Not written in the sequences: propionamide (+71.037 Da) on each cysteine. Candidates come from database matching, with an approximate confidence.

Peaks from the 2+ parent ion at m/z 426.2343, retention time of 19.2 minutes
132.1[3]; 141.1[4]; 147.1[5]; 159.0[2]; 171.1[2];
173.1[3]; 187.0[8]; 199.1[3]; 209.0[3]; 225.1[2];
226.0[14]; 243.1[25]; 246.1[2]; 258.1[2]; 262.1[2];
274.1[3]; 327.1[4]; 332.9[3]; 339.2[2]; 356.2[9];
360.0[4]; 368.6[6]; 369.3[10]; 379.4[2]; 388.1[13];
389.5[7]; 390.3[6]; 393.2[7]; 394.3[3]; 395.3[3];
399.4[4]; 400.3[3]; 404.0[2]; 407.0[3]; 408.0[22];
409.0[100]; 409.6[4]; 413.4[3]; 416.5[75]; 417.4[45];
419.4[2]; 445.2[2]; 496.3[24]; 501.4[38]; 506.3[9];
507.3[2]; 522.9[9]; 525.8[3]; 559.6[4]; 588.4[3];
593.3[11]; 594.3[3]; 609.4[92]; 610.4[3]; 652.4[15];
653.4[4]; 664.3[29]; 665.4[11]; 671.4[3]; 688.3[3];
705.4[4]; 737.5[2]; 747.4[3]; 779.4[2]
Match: NQLSYVK - high
Theoretical neutral mass: 850.4549 Da
Intensity explained: 28%
Residues whose order the peaks leave open: S4-Y5
Fragment matches: 147.1 (y1), 225.1 (b2-18), 226.0 (b2-17), 243.1 (b2), 246.1 (y2), 339.2 (b3-17), 356.2 (b3), 369.3 (y6^2), 496.3 (y4), 588.4 (b5-18), 609.4 (y5), 610.4 (y5+i), 688.3 (b6-17), 705.4 (b6), 737.5 (y6)

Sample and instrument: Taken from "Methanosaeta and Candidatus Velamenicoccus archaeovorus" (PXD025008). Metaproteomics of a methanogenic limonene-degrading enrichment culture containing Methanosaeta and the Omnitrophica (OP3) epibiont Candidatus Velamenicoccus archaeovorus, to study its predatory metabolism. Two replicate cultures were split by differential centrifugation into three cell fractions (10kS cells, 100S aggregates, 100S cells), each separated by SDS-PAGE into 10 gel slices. Sample conditions: run type: fraction series; organism: Methanosaeta and Candidatus Velamenicoccus archaeovorus (enrichment culture); material: cells; medium: methanogenic medium with limonene as carbon source; extract: 10 000 S pellet (10kS cells); fraction: gel slice 02. Protein cleavage by trypsin. Peptides were fragmented with CID and the spectra were recorded on LTQ Orbitrap Velos. Fragment masses are of low resolution, good to about 0.5 m/z.